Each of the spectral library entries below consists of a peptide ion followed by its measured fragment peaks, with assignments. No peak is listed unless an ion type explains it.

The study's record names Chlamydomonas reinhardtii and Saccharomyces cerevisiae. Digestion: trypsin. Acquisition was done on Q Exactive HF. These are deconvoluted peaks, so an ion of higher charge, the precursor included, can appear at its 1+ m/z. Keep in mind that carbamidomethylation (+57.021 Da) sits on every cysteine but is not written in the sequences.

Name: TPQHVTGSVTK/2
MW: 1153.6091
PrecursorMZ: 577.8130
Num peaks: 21
84.0450 35 imm Q-NH3
84.0811 51 imm K-NH3
101.0711 39 imm Q
110.0716 30 imm H
129.1025 100 y1-H2O
130.0864 35 y1-NH3
147.1127 97 y1
171.1132 22 a2
199.1081 19 b2
226.1181 25 internal-PQ
248.1602 66 y2
309.1554 13 b3-H2O
414.7327 12 y8 2+
464.2215 16 b4
470.2476 19 y9-NH3 2+
563.2909 12 b5
592.3303 46 y6
691.3915 38 y7
828.4566 73 y8
907.4512 13 b9
1053.5665 43 y10
Posterior probability: 99%

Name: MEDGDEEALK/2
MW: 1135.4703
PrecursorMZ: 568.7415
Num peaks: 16
84.0814 22 imm K-NH3
86.0970 50 imm L/I
104.0533 100 imm M
129.1024 50 y1-H2O
130.0866 15 y1-NH3
147.1129 32 y1
233.0957 81 a2
260.1968 12 y2
261.0903 36 b2
331.2334 17 y3
460.2773 9 y4
589.3192 13 y5
761.3682 27 y7
876.3944 70 y8
987.4178 9 y9-H2O
1005.4394 30 y9
Posterior probability: 99%

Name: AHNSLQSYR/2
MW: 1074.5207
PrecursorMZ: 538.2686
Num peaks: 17
84.0448 15 imm Q-NH3
86.0971 34 imm L/I
110.0718 36 imm H
112.0871 9 imm R-NH3
136.0745 9 imm Y
173.1293 10 internal-SL-CO
175.1194 38 y1
181.1091 34 a2
201.1239 9 internal-SL
202.0829 8 internal-NS
209.1037 100 b2
494.2428 9 y8-NH3 2+
553.2693 9 y4
666.3531 9 y5
753.3856 37 y6
867.4316 96 y7
1004.4910 27 y8
Posterior probability: 99%

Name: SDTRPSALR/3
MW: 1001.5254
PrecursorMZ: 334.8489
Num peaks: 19
70.0659 20 imm P
74.0608 7 imm T
86.0970 23 imm L/I
112.0873 8 imm R-NH3
158.0929 9 y1-NH3
175.0720 14 a2
175.1192 36 y1
203.0662 9 b2
258.1558 4 internal-TR
272.1661 5 y5 2+
288.2043 5 y2
350.2191 4 y6 2+
359.2396 5 y3
446.2695 8 y4
543.3253 37 y5
782.4601 4 y7-H2O
800.4742 100 y7
897.4912 16 y8-H2O
915.5007 26 y8
Posterior probability: 99%